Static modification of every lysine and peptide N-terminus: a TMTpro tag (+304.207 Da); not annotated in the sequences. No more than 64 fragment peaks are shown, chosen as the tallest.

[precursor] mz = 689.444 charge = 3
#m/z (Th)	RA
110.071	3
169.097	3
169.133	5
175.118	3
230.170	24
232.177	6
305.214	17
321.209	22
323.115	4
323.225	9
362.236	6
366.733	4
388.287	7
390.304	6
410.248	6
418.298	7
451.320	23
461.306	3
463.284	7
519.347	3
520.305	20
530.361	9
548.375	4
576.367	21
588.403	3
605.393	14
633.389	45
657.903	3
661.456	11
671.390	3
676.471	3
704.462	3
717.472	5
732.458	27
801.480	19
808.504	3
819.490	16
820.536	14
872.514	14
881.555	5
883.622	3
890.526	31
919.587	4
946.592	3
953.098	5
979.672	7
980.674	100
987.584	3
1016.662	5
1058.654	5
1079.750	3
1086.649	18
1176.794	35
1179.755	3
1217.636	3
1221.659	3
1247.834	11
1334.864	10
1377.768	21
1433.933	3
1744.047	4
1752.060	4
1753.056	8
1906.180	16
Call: GTGIVSAPVPKK - 99%
PTMs: only the fixed ones
Chemical formula: C76[13C]21H167N17[15N]6O24
Organism: Mus musculus
Stretches of unproven order: none
Peak labels: {"451.320": "y1", "883.622": "y2", "980.674": "y3", "1079.750": "y4", "1176.794": "y5", "1247.834": "y6", "1334.864": "y7", "1433.933": "y8", "717.472": "y8(2+)", "362.236": "b1", "463.284": "b2", "520.305": "b3", "633.389": "b4", "732.458": "b5", "819.490": "b6", "890.526": "b7", "987.584": "b8", "1086.649": "b9", "808.504": "b11(2+)", "801.480": "b6-18", "872.514": "b7-18", "605.393": "a4", "704.462": "a5", "1058.654": "a9", "169.097": "internal AP", "530.361": "internal PK", "305.214": "tag ion"}

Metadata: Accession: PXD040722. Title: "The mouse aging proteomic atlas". This sample is of Mus musculus origin. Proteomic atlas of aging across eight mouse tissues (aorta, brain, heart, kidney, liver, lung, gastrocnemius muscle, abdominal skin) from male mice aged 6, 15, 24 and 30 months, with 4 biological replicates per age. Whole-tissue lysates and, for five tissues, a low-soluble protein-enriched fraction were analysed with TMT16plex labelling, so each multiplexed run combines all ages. Digestion: trypsin. MS instrument: Orbitrap Fusion Lumos.